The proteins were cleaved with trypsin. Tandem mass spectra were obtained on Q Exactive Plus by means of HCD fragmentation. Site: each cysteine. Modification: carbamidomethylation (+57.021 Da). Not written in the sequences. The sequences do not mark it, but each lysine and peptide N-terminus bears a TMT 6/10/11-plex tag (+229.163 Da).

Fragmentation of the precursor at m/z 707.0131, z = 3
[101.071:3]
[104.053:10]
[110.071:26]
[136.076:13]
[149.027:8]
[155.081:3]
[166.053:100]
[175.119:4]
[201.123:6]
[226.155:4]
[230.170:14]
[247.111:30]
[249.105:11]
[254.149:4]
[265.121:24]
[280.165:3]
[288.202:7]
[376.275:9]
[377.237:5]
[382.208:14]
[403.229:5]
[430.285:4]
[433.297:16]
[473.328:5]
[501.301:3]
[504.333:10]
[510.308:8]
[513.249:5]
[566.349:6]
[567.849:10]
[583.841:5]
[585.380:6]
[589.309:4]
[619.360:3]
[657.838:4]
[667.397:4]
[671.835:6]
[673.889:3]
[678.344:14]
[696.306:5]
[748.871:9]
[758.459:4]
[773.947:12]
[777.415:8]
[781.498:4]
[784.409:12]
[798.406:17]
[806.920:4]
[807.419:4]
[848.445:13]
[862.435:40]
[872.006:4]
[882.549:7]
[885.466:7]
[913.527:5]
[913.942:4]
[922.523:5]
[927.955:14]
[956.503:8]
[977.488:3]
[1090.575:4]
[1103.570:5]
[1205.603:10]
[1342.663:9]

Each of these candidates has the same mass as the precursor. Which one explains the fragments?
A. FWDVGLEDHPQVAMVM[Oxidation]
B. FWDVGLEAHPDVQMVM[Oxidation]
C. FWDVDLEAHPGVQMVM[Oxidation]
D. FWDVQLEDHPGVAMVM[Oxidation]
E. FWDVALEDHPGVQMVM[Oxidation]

E - FWDVALEDHPGVQMVM[Oxidation]. Per candidate, the matched b and y ions number 8 for A, 10 for B, 13 for C, 9 for D and 15 for E.

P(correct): 0.99
Annotation: 166.05 y1, 265.12 y2, 377.24 b1, 678.34 b3, 777.42 b4, 848.45 b5, 1090.58 b7, 1205.60 b8, 1342.66 b9, 671.84 b9^2, 748.87 b11^2, 798.41 b12^2, 862.44 b13^2, 927.96 b14^2, 977.49 b15^2, 201.12 y2-CH4SO, 247.11 y2-H2O, 155.08 int PG, 254.15 int PGV, 382.21 int PGVQ, 513.25 int PGVQM, 101.07 imm Q, 104.05 imm M, 110.07 imm H, 230.17 whole tag